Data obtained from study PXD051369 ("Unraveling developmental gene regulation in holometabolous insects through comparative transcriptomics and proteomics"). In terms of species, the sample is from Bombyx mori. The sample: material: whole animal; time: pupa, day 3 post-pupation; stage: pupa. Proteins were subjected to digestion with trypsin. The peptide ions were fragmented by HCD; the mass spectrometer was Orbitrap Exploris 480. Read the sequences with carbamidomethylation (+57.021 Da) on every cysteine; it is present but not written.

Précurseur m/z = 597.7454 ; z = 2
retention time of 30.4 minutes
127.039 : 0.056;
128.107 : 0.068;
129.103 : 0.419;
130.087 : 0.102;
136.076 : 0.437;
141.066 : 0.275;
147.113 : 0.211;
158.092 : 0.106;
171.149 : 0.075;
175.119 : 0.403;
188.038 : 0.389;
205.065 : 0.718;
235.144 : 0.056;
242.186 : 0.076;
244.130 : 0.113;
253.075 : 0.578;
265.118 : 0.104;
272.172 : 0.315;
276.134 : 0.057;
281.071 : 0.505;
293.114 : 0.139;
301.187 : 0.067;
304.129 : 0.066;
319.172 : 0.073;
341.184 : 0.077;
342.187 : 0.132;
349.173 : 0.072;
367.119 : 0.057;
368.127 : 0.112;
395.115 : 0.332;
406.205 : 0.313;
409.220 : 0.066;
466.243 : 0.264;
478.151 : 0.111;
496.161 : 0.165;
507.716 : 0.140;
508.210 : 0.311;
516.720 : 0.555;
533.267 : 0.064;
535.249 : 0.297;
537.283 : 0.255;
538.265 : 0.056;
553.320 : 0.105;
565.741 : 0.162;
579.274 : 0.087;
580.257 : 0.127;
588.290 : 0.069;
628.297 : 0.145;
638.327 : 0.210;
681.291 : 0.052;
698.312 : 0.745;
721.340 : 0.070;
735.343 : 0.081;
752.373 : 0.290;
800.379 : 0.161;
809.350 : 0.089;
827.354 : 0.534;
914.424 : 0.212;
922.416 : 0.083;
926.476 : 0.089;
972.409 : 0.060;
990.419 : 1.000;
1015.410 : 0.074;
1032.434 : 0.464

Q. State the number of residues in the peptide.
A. 10 residues long.

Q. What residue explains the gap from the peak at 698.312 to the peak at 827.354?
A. Difference 129.042, in line with glutamate (E) (residue mass 129.043).

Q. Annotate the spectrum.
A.
136.08 immonium Y
141.07 b2-CH4SO
158.09 y1-NH3
175.12 y1
205.07 b2
304.13 b3-CH4SO
319.17 y3
368.13 b3
406.21 y4
535.25 y5
565.74 precursor-CH4SO++
681.29 y6-NH3
698.31 y6
809.35 y7-H2O
827.35 y7
972.41 y8-H2O
990.42 y8

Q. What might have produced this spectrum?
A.
1. GM(ox)YEYESGSR (90%)